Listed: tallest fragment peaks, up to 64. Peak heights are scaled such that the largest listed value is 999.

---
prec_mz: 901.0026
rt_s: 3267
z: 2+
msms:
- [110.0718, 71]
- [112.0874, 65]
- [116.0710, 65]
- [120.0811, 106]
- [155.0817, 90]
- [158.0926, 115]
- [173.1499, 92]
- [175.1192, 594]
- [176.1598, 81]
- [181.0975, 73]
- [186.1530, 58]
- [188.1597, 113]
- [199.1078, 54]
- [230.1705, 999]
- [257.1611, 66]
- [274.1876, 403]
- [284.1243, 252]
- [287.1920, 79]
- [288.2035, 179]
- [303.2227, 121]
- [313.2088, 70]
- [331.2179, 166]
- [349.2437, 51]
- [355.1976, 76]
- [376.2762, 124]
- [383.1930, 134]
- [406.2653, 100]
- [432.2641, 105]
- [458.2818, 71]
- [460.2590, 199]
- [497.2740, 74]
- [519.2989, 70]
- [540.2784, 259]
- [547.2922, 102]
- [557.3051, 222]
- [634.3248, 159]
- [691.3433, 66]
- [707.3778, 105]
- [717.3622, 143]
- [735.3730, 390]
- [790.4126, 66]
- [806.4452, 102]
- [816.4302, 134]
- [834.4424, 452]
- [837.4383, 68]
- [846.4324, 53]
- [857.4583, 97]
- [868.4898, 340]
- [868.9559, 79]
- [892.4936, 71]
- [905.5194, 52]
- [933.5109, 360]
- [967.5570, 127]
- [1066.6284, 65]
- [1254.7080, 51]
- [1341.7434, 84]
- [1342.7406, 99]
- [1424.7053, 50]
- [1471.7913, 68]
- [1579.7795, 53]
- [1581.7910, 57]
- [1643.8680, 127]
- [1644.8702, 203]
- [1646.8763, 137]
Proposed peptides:
#1 [+229.1629]-TESSTVVPTLPGEVR (confidence 99%)
Modified residues: a TMT 6/10/11-plex tag on the N-terminus
Formula: C75[13C]4H134N19[15N]O27
Matched intensity: 73%
Bonds covered: 11 of 14
Organism: Mus musculus
Ion assignments:
mz,ion
230.17,whole tag
175.12,y1
834.44,b6
274.19,y2
735.37,b5
933.51,b7
868.49,y8
540.28,y5-NH3
284.12,int PGE
557.31,y5
460.26,b2
331.22,b1
634.32,b4
717.36,b5-H2O
383.19,int PGEV
816.43,b6-H2O
967.56,y9
303.22,a1
158.09,y1-NH3
707.38,a5
432.26,a2
806.45,a6
547.29,b3
1342.74,b11+i
155.08,int PG
1341.74,b11
181.10,int PT-H2O
892.49,parent-NH3²⁺
519.30,a3
257.16,y2-NH3
1066.63,y10
112.09,imm. R-NH3
199.11,int PT
905.52,a7
1254.71,y12

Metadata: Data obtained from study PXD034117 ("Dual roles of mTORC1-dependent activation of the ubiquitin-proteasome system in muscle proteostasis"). Origin (species): Mus musculus. Proteins were digested with trypsin. Run on Q Exactive HF.